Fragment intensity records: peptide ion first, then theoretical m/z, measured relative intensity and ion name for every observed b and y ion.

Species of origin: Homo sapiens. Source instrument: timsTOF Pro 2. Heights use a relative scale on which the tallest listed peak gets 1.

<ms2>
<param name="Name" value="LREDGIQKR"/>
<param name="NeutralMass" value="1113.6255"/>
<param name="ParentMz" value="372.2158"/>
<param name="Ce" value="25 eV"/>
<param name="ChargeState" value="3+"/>
<mzs>303.214 399.235 175.119 571.283 514.262 431.272 601.378 501.278 684.367</mzs>
<intensities>1.000 0.765 0.571 0.529 0.513 0.471 0.420 0.319 0.227</intensities>
<annotation>"y2" "b3" "y1" "b5" "b4" "y3" "y5" "y8++" "b6"</annotation>
</ms2>

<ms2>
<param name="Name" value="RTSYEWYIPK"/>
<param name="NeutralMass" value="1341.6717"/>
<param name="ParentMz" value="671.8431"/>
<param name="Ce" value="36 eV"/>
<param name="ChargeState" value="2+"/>
<mzs>345.188 1099.521 637.294 823.373 986.437</mzs>
<intensities>1.000 0.935 0.143 0.143 0.143</intensities>
<annotation>"b3" "b8" "b5" "b6" "b7"</annotation>
</ms2>

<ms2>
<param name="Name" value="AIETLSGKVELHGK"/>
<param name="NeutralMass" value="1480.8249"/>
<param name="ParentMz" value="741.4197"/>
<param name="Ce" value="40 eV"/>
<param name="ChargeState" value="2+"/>
<mzs>1168.668 528.303 454.277 1028.562 1278.705 867.505 583.320 314.171 954.537 341.193 1297.711 1067.621 415.219 1141.646 810.483 615.335 682.388 899.520</mzs>
<intensities>1.000 0.873 0.762 0.746 0.746 0.698 0.683 0.603 0.571 0.397 0.365 0.349 0.317 0.206 0.190 0.175 0.175 0.159</intensities>
<annotation>"y11" "b5" "y4" "b10" "b12" "y8" "y5" "b3" "y9" "y3" "y12" "y10" "b4" "b11" "y7" "b6" "y6" "b9"</annotation>
</ms2>

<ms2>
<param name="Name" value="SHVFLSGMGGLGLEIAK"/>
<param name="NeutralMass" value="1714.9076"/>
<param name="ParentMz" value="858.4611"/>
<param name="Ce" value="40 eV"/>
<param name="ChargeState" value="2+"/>
<mzs>324.167 1086.540 671.351 857.509 1491.824 471.235 988.550 1245.687 331.234 1045.571 1392.755 584.319 1132.603 859.413 225.098 916.435 1256.646 630.382 1498.772 800.488 973.456 1385.688 743.466</mzs>
<intensities>1.000 0.753 0.645 0.634 0.634 0.548 0.527 0.527 0.441 0.441 0.409 0.398 0.365 0.355 0.333 0.312 0.280 0.269 0.258 0.237 0.161 0.129 0.108</intensities>
<annotation>"b3" "b11" "b6" "y9" "y15" "b4" "y10" "y13" "y3" "y11" "y14" "b5" "y12" "b8" "b2" "b9" "b13" "y6" "b15" "y8" "b10" "b14" "y7"</annotation>
</ms2>

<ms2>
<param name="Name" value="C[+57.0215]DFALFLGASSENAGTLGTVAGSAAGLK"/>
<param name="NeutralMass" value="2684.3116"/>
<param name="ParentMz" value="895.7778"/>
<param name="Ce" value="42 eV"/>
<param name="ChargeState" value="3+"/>
<mzs>931.521 494.170 874.499 276.065 546.325 423.133 607.254 603.346 260.197 317.218 995.466 388.255 674.383 1412.615 459.293 754.323 867.407 773.452</mzs>
<intensities>1.000 0.841 0.826 0.783 0.710 0.594 0.594 0.580 0.478 0.464 0.449 0.420 0.391 0.348 0.159 0.159 0.159 0.145</intensities>
<annotation>"y11" "b4" "y10" "b2" "y6" "b3" "b5" "y7" "y2" "y3" "b9" "y4" "y8" "b13" "y5" "b6" "b7" "y9"</annotation>
</ms2>

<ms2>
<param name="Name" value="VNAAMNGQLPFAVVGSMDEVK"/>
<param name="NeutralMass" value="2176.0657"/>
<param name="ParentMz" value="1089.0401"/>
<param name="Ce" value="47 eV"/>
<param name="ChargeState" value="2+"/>
<mzs>786.356 1278.640 375.224 487.233 708.323 1690.847 1412.735 356.193 765.345 601.276 963.482 1313.667 1214.599 490.251 621.291 1687.829 1391.724 1576.804 864.413 899.440 658.298 1034.519</mzs>
<intensities>1.000 0.835 0.776 0.706 0.600 0.577 0.553 0.541 0.518 0.435 0.435 0.424 0.412 0.376 0.271 0.271 0.259 0.259 0.247 0.141 0.129 0.129</intensities>
<annotation>"b8" "y12" "y3" "b5" "y6" "y16" "b14" "b4" "y7" "b6" "y9" "b13" "b12" "y4" "y5" "b17" "y13" "y15" "y8" "b9" "b7" "y10"</annotation>
</ms2>

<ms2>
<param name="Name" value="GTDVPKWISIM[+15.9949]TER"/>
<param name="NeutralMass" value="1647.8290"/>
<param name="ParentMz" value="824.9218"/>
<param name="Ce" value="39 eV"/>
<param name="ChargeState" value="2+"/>
<mzs>373.172 405.209 1051.524 274.103 598.320 1179.619 1276.672</mzs>
<intensities>1.000 0.747 0.566 0.494 0.169 0.120 0.120</intensities>
<annotation>"b4" "y3" "y8" "b3" "b6" "y9" "y10"</annotation>
</ms2>

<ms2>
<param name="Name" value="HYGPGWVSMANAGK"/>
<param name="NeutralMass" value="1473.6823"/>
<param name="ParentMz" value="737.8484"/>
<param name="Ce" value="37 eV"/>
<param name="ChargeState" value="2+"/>
<mzs>301.130 1174.567 389.214 678.324 358.151 777.392 1337.631 698.305 591.292 460.251 1117.546 512.225 884.405 797.373 275.171 1015.445 963.472 1271.563 1200.526 1020.493 204.134 1086.483 455.204 1328.584</mzs>
<intensities>1.000 0.591 0.355 0.314 0.240 0.231 0.214 0.194 0.182 0.167 0.162 0.149 0.141 0.133 0.128 0.123 0.122 0.122 0.113 0.103 0.090 0.090 0.075 0.060</intensities>
<annotation>"b2" "y12" "y4" "y7" "b3" "y8" "y13" "b6" "y6" "y5" "y11" "b5" "b8" "b7" "y3" "b9" "y9" "b12" "b11" "y10" "y2" "b10" "b4" "b13"</annotation>
</ms2>

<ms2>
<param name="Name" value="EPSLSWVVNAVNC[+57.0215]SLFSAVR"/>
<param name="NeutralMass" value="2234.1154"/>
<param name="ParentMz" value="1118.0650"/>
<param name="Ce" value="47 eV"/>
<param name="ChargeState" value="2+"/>
<mzs>779.441 1535.800 692.409 1337.663 432.257 1012.510 799.398 1083.547 898.467 700.330</mzs>
<intensities>1.000 0.722 0.696 0.570 0.494 0.443 0.316 0.253 0.177 0.127</intensities>
<annotation>"y7" "y14" "y6" "y12" "y4" "b9" "b7" "b10" "b8" "b6"</annotation>
</ms2>

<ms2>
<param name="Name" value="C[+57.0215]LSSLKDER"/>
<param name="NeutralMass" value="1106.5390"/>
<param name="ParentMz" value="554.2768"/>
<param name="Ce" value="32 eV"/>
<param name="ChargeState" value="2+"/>
<mzs>834.432 304.162 747.400 547.283 660.367 361.154 419.188 274.122 947.516 689.365 804.392 933.435 175.119 561.270 448.186</mzs>
<intensities>1.000 0.798 0.450 0.400 0.355 0.344 0.257 0.175 0.165 0.079 0.077 0.059 0.054 0.026 0.011</intensities>
<annotation>"y7" "y2" "y6" "y4" "y5" "b3" "y3" "b2" "y8" "b6" "b7" "b8" "y1" "b5" "b4"</annotation>
</ms2>